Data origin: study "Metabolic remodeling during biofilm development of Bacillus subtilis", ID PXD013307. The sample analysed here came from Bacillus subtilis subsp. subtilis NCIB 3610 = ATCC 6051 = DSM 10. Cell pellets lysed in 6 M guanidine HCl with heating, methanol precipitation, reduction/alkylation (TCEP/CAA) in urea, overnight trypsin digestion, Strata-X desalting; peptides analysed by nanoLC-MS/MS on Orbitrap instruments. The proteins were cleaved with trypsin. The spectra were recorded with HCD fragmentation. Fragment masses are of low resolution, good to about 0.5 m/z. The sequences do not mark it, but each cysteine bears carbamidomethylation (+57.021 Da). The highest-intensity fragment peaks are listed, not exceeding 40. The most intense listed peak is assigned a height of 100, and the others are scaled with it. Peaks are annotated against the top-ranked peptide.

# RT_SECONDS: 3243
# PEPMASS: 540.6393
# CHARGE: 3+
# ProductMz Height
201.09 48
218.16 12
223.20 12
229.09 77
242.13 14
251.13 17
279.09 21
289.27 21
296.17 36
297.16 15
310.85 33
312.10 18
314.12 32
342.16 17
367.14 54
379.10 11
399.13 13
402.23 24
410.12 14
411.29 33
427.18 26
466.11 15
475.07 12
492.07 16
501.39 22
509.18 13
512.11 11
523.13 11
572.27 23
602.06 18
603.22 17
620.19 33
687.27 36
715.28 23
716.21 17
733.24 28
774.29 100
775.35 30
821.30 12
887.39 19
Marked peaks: 218.16 y2, 402.23 y4, 251.13 y5++, 572.27 y6, 687.27 y7, 774.29 y8, 887.39 y9, 242.13 b2, 492.07 b4, 620.19 b5, 733.24 b6, 367.14 b6++, 475.07 b4-NH3, 715.28 b6-H2O, 775.35 y8 M+1
Leading candidate: QLSYQLLSDAVLAAK - near certain
Modifications: none
Molecular formula: C73H122N18O23
Calculated mass: 1618.8930 Da
Precursor mass error: +1.9 ppm
Cleavages seen: 10 of 14
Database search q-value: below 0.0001
Source protein: N-acetyl-S-alkylcysteine monooxygenase (cmoO, O34846)
Position in protein: 319-333
Organism: Bacillus subtilis
Neutral mass: 1618.896 Da
Stretches of unproven order: Q1-L2, S3-Y4, L12-A13, A14-K15